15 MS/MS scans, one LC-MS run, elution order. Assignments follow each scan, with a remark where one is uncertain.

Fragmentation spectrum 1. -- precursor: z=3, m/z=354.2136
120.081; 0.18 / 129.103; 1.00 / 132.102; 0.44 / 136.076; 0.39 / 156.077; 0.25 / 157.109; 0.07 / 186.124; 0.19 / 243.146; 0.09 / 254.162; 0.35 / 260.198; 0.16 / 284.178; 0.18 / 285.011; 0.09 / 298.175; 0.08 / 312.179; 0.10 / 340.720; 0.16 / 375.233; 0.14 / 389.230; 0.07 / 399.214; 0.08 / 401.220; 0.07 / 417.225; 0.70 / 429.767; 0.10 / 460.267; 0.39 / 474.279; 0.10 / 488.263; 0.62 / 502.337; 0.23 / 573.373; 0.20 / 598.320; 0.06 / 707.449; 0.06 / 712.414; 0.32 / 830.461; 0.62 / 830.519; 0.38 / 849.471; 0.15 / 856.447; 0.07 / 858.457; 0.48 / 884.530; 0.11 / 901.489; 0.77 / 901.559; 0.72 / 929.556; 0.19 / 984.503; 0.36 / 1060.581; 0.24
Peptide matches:
#1 RPYAAGGKKL	0.99
Intensity explained: 35%
Assignments: 132.102: y1+, 136.076: immonium Y, 243.146: int. GGK, 254.162: b2+, 260.198: y2+, 389.230: a3+, 399.214: b3-H2O+, 401.220: b8++, 417.225: b3+, 460.267: a4+, 488.263: b4+, 502.337: y5+, 573.373: y6+

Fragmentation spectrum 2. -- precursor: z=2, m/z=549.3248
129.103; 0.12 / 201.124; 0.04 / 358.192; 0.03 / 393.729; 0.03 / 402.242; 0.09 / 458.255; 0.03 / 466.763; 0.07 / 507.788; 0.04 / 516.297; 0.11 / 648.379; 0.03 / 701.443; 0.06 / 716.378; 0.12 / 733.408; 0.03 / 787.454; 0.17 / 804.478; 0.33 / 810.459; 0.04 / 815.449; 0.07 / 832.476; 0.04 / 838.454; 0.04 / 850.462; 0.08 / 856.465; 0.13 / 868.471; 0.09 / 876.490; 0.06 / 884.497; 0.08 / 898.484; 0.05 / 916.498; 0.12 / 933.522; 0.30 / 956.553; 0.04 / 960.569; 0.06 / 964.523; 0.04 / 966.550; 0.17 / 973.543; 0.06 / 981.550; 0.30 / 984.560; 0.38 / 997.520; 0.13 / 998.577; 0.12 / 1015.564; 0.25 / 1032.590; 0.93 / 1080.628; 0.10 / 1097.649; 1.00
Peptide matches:
#1 VPAERREKL	0.90
Intensity explained: 30%
Assignments: 701.443: y5+, 810.459: a7+, 838.454: b7+, 884.497: y7-NH3+, 966.550: b8+, 981.550: y8-NH3+, 998.577: y8+, 1097.649: prec+

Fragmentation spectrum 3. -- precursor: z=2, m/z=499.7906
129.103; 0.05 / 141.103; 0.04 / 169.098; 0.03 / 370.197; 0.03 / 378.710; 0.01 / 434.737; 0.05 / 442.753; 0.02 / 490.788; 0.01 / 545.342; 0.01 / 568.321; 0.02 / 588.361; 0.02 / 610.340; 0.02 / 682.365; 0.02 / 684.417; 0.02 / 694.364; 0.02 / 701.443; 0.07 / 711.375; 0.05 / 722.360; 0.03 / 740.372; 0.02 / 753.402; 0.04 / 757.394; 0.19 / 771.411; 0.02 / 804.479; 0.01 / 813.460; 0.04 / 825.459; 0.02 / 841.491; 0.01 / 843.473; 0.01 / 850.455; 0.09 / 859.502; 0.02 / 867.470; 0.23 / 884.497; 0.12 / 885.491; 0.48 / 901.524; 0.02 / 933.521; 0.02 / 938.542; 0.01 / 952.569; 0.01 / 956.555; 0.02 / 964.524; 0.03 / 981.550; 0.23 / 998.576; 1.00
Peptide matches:
#1 PAERREKL	0.99
Intensity explained: 49%
Assignments: 141.103: a2+, 169.098: b2+, 370.197: b6++, 442.753: y7-NH3++, 490.788: prec-H2O++, 545.342: y4+, 610.340: b5+, 684.417: y5-NH3+, 701.443: y5+, 722.360: b6-NH3+, 813.460: y6-NH3+, 850.455: b7-NH3+, 884.497: y7-NH3+, 901.524: y7+, 998.576: prec+

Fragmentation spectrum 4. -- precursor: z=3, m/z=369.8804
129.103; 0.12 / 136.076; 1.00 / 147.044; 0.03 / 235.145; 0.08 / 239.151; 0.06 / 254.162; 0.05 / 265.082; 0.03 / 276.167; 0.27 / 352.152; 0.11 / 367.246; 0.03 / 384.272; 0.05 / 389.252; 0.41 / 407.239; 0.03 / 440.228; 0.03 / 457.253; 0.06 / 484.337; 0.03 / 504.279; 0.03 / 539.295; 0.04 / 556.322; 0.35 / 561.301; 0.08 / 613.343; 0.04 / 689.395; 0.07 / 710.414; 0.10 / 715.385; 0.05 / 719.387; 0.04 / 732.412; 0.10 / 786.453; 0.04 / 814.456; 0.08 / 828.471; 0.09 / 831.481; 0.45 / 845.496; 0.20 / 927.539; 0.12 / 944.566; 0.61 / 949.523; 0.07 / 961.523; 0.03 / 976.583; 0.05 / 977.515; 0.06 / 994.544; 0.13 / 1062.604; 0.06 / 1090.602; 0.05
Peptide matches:
#1 YVRKGDTRL	0.99
Intensity explained: 53%
Assignments: 136.076: immonium Y, 235.145: a2+, 384.272: int. VRK, 389.252: y3+, 457.253: int. RKGD, 504.279: y4+, 561.301: y5+, 689.395: y6+, 719.387: b6+, 828.471: y7-NH3+, 845.496: y7+, 927.539: y8-NH3+, 944.566: y8+

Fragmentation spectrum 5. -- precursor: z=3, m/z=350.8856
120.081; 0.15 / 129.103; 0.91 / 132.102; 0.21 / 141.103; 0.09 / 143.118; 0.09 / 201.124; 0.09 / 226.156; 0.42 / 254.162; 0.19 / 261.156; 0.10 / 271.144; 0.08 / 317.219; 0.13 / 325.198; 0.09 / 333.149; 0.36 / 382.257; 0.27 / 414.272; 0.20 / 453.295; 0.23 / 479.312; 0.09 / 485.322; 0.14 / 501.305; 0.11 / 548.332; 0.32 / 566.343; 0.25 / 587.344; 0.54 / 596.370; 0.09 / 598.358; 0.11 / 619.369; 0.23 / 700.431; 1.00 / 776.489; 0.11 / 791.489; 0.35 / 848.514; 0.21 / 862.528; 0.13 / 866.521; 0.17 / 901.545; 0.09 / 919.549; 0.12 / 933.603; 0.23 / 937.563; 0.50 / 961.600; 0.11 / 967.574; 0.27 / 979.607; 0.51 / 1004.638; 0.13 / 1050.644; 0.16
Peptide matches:
#1 APRKPSPKGL	0.99
Intensity explained: 33%
Assignments: 132.102: y1+, 141.103: a2+, 317.219: y3+, 325.198: b3+, 382.257: int. PRK, 414.272: y4+, 453.295: b4+, 479.312: int. PRKP, 501.305: y5+, 566.343: int. PRKPS, 598.358: y6+, 619.369: b6-H2O+, 862.528: b8+, 901.545: b9-H2O+, 919.549: b9+, 961.600: y9-H2O+, 979.607: y9+, 1050.644: prec+

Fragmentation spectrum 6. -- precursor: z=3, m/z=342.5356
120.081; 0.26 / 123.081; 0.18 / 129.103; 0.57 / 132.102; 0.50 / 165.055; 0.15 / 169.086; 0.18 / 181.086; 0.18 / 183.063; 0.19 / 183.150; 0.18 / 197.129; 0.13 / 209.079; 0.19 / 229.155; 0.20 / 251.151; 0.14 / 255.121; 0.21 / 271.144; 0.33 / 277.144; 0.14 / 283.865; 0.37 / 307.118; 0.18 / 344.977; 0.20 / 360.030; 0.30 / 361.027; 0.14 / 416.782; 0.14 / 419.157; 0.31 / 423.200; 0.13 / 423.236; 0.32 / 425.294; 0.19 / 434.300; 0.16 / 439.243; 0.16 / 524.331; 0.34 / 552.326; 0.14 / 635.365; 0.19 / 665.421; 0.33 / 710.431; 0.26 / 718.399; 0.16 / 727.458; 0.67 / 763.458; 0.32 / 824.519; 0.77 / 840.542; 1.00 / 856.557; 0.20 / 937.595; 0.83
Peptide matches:
#1 KPRPGVQML	0.90
Intensity explained: 8%
Assignments: 132.102: y1+, 439.243: b8-NH3++, 763.458: b7+

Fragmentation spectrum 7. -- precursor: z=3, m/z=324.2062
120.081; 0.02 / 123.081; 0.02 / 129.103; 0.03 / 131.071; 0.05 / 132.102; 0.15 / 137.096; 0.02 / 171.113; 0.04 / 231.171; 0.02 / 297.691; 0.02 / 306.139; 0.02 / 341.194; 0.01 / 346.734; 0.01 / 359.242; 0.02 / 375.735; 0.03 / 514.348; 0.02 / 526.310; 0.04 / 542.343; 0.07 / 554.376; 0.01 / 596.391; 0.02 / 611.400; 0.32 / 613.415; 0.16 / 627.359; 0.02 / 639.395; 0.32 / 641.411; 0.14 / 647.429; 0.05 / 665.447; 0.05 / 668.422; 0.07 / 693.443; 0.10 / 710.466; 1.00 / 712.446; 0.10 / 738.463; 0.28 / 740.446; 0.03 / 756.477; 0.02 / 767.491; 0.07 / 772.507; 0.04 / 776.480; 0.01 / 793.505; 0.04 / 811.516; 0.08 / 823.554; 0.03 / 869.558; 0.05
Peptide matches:
#1 TPSRKGLVL	0.90
Intensity explained: 12%
Assignments: 132.102: y1+, 171.113: a2+, 231.171: y2+, 627.359: b6+, 712.446: a7+, 740.446: b7+, 772.507: y7+, 869.558: y8+

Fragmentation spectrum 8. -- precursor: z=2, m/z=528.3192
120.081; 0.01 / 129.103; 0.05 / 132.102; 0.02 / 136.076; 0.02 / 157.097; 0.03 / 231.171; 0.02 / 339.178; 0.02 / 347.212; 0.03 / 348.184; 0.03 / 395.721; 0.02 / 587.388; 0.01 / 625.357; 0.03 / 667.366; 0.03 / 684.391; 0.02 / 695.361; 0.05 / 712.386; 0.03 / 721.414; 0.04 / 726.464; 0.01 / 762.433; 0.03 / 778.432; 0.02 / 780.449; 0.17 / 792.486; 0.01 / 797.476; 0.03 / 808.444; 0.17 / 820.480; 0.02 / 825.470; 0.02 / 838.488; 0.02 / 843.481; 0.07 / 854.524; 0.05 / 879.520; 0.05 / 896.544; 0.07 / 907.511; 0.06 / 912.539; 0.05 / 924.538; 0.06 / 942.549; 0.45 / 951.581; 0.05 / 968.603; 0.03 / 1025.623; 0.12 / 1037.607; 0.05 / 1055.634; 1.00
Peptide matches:
#1 SPQRRSLVL	0.99
Intensity explained: 59%
Assignments: 132.102: y1+, 157.097: a2+, 231.171: y2+, 348.184: b6-NH3++, 587.388: y5+, 625.357: b5+, 684.391: a6+, 695.361: b6-NH3+, 712.386: b6+, 726.464: y6-NH3+, 797.476: a7+, 808.444: b7-NH3+, 825.470: b7+, 854.524: y7-NH3+, 896.544: a8+, 907.511: b8-NH3+, 924.538: b8+, 951.581: y8-NH3+, 968.603: y8+, 1055.634: prec+

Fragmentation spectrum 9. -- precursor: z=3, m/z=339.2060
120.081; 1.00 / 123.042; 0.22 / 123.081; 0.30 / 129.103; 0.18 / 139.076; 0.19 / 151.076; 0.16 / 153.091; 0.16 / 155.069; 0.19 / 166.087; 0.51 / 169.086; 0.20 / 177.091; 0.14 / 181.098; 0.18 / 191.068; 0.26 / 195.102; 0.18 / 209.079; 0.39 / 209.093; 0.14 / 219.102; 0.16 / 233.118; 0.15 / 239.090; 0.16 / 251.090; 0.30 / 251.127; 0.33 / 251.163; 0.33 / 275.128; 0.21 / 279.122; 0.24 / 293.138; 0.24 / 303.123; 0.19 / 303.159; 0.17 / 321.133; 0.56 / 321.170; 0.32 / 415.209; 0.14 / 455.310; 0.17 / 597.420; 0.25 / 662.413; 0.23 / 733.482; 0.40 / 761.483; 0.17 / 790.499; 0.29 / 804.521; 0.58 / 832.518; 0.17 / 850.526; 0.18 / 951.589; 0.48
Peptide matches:
#1 QPGIRKVAF	0.90
Intensity explained: 30%
Assignments: 120.081: immonium F, 166.087: y1+, 209.093: b2-NH3+, 455.310: int. GIRK, 662.413: b6-H2O+, 733.482: y6+, 761.483: b7-H2O+, 790.499: y7+, 832.518: b8-H2O+, 850.526: b8+

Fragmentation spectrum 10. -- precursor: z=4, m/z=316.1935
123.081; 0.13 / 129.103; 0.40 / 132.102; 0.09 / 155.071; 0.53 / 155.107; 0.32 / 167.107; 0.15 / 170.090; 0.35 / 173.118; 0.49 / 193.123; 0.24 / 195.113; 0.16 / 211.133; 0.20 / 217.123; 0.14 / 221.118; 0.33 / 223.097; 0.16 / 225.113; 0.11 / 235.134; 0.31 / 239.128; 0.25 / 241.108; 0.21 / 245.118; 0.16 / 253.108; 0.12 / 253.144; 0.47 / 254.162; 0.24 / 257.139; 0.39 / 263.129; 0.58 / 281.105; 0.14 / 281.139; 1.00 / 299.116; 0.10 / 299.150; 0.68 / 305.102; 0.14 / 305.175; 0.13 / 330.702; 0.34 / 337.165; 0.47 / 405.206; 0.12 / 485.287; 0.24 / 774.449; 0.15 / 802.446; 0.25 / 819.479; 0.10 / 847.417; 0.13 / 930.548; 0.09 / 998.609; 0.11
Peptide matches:
#1 RPKPWHKLSL	0.90
Intensity explained: 8%
Assignments: 132.102: y1+, 254.162: b2+, 774.449: a6+, 802.446: b6+, 930.548: b7+

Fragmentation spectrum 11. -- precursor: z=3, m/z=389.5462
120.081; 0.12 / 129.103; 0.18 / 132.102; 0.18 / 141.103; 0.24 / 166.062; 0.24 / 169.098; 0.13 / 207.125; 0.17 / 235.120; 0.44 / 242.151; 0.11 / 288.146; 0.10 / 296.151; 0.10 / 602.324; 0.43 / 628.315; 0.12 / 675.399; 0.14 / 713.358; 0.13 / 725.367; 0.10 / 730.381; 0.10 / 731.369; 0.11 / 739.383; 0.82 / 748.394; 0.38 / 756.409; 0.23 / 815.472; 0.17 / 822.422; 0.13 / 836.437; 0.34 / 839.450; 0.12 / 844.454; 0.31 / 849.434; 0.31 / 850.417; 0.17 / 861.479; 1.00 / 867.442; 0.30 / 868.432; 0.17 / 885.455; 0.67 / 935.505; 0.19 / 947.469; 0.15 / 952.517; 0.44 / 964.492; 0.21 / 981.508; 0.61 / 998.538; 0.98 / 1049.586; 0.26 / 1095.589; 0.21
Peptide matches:
#1 APHWRMKQL	0.99
Intensity explained: 42%
Assignments: 132.102: y1+, 141.103: a2+, 169.098: b2+, 242.151: y2-H2O+, 288.146: b3-H2O+, 602.324: int. WRMK, 675.399: y5+, 836.437: int. PHWRMK, 844.454: y6-NH3+, 861.479: y6+, 981.508: y7-NH3+, 998.538: y7+, 1095.589: y8+

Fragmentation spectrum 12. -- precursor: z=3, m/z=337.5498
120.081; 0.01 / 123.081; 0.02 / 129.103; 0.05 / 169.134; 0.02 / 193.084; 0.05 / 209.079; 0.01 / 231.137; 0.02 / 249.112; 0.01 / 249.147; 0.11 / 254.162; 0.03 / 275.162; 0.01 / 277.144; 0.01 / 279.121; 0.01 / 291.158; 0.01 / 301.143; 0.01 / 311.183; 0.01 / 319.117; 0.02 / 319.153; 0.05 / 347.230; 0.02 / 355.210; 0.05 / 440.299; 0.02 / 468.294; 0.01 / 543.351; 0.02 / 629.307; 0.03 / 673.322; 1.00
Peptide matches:
#1 RPTLPVKSL	0.90
Intensity explained: 9%
Assignments: 254.162: b2+, 347.230: y3+, 355.210: b3+, 440.299: a4+, 468.294: b4+, 543.351: y5+

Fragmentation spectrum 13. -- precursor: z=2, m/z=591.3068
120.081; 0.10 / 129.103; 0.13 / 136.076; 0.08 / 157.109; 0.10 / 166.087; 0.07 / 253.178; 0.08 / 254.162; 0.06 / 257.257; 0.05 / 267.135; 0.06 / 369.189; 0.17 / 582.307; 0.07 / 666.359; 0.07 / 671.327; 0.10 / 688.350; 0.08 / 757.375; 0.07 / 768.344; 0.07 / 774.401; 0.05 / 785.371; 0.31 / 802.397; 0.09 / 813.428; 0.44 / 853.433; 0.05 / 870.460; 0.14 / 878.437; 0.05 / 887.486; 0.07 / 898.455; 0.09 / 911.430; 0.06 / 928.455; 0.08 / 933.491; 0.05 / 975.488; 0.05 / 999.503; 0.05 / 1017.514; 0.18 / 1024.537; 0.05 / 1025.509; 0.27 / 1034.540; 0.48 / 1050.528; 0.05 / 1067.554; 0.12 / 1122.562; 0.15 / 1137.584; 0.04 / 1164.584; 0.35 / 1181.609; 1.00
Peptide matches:
#1 RPDYRNITF	0.99
Intensity explained: 57%
Assignments: 120.081: immonium F, 136.076: immonium Y, 166.087: y1+, 254.162: b2+, 267.135: y2+, 369.189: b3+, 582.307: prec-H2O++, 671.327: b5-NH3+, 688.350: b5+, 774.401: a6+, 785.371: b6-NH3+, 802.397: b6+, 813.428: y6+, 898.455: b7-NH3+, 911.430: y7-NH3+, 928.455: y7+, 999.503: b8-NH3+, 1025.509: y8+, 1181.609: prec+

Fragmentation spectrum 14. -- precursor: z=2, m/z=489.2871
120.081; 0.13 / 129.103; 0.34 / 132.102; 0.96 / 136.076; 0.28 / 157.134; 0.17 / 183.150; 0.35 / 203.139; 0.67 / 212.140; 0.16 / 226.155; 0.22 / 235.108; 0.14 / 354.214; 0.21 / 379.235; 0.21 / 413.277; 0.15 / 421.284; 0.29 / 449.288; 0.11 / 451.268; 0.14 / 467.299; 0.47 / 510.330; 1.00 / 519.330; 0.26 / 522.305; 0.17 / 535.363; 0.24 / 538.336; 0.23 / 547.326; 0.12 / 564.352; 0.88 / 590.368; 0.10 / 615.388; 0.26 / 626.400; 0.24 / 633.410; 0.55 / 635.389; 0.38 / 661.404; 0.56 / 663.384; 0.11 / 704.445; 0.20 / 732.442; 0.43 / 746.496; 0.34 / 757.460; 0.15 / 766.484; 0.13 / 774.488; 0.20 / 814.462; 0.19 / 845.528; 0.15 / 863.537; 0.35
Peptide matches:
#1 KPLPPTPDL	0.80
Assignments: 132.102: y1+, 226.155: b2+

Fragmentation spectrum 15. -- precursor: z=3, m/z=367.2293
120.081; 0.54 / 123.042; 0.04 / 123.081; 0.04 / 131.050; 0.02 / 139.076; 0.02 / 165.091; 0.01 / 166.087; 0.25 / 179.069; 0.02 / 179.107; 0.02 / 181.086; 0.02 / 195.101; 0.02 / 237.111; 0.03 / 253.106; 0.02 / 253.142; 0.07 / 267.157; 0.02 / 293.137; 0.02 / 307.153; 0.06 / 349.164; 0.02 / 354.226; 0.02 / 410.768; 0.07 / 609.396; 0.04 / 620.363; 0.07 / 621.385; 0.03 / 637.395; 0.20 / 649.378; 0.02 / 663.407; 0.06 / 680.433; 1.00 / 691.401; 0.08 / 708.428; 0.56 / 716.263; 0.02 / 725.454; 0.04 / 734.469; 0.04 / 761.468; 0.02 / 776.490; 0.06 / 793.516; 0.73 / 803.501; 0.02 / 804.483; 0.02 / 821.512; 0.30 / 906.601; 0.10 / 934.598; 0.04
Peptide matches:
#1 RPRLNAILF	0.99
Intensity explained: 83%
Assignments: 120.081: immonium F, 166.087: y1+, 609.396: a5+, 620.363: b5-NH3+, 637.395: b5+, 680.433: a6+, 691.401: b6-NH3+, 708.428: b6+, 793.516: a7+, 803.501: b7-H2O+, 804.483: b7-NH3+, 821.512: b7+, 906.601: a8+, 934.598: b8+

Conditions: The material is from Homo sapiens. Recorded for this sample: material: lung tumor tissue; clinical group: non-small cell lung carcinoma; extract: MHC class I immunoprecipitation (W6/32), eluted peptides. A protease was not used on the sample before the peptides were measured. The peptides were measured on orbitrap.